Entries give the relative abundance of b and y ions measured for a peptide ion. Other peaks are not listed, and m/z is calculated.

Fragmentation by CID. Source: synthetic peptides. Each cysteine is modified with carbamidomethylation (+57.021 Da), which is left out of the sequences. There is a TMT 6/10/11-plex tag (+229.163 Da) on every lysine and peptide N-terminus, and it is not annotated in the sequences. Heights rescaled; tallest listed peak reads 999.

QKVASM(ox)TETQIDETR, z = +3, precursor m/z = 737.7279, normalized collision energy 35
276.167 428 y2
358.229 285 b1
405.209 428 y3
407.781 428 b3 2+
443.300 428 b4 2+
486.816 143 b5 2+
675.379 285 b8 2+
789.932 143 b10 2+
814.555 285 b3
846.474 285 b11 2+
862.427 428 y7
903.987 999 b12 2+
927.477 143 y14 2+
968.509 714 b13 2+
991.469 285 y8
1092.517 143 y9

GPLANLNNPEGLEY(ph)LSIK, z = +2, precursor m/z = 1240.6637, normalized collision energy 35
376.276 170 y1
489.360 90 y2
497.328 110 b3
568.366 150 b4
576.392 200 y3
682.409 230 b5
689.476 80 y4
729.378 20 y10 2+
786.400 10 y11 2+
795.493 220 b6
843.421 40 y12 2+
899.963 10 y13 2+
909.536 380 b7
932.506 160 y5
956.985 50 y14 2+
992.503 20 y15 2+
1023.578 999 b8
1049.045 60 y16 2+
1061.548 60 y6
1097.572 50 y17 2+
1120.631 80 b9
1174.632 220 y7
1231.654 130 y8
1249.674 220 b10
1306.695 90 b11
1360.696 100 y9
1419.779 170 b12
1457.749 659 y10
1548.822 140 b13
1571.792 140 y11
1685.835 110 y12
1791.852 50 b14
1798.919 70 y13
1904.936 80 b15
1912.962 90 y14
1983.999 40 y15
1991.968 20 b16

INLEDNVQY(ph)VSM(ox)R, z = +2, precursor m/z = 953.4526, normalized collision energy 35
343.254 80 b1
409.186 50 y3
457.297 120 b2
508.255 30 y4
570.381 110 b3
699.424 290 b4
751.284 50 y5
814.451 999 b5
879.343 70 y6
928.494 90 b6
978.411 30 y7
1027.562 170 b7
1092.454 500 y8
1155.621 120 b8
1207.481 140 y9
1336.524 30 y10
1398.650 90 b9
1449.608 50 y11
1497.719 160 b10
1563.651 100 y12
1584.751 10 b11
1731.786 30 b12

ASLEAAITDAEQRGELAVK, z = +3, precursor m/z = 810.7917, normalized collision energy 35
273.694 20 y3 2+
301.207 30 b1
376.276 150 y1
388.239 40 b2
475.344 80 y2
501.323 60 b3
546.381 70 y3
565.348 190 y8 2+
630.366 130 b4
659.465 120 y4
665.388 999 y10 2+
701.403 70 b5
722.901 60 y11 2+
772.440 150 b6
773.425 150 y12 2+
788.508 30 y5
793.423 110 b13 2+
829.967 20 y13 2+
845.529 70 y6
865.486 50 y14 2+
885.524 80 b7
886.455 200 b15 2+
901.004 170 y15 2+
942.997 20 b16 2+
965.526 100 y16 2+
978.515 100 b17 2+
986.572 30 b8
1065.584 20 y18 2+
1101.599 430 b9
1129.689 110 y8
1172.636 30 b10
1301.679 60 b11
1329.769 20 y10

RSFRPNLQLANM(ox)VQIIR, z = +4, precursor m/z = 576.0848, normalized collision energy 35
175.119 20 y1
288.203 40 y2
388.740 30 b4 2+
401.287 150 y3
410.242 30 b8 3+
445.250 40 y7 2+
447.937 80 b9 3+
471.616 210 b10 3+
473.303 10 b2
494.288 10 b6 2+
509.630 330 b11 3+
529.346 410 y4
537.310 70 y9 2+
550.830 20 b7 2+
558.642 999 b12 3+
591.665 190 b13 3+
610.345 20 y15 3+
614.859 30 b8 2+
628.414 200 y5
634.351 130 b14 3+
657.882 10 y11 2+
671.401 90 b9 2+
706.920 100 b10 2+
709.740 30 b16 3+
763.430 10 y13 2+
763.941 240 b11 2+
775.449 30 y6
776.473 20 b4
837.459 230 b12 2+
886.993 60 b13 2+
889.492 30 y7
951.022 20 b14 2+

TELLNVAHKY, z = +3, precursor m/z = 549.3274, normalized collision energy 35
338.703 666 y3 2+
374.221 274 y4 2+
423.755 78 y5 2+
460.260 98 b2
480.777 78 y6 2+
537.319 78 y7 2+
539.339 725 y2
554.322 176 b8 2+
573.345 353 b3
593.861 59 y8 2+
676.398 999 y3
686.429 274 b4
747.435 451 y4
800.472 862 b5
846.503 39 y5
899.540 216 b6
960.546 20 y6
970.577 490 b7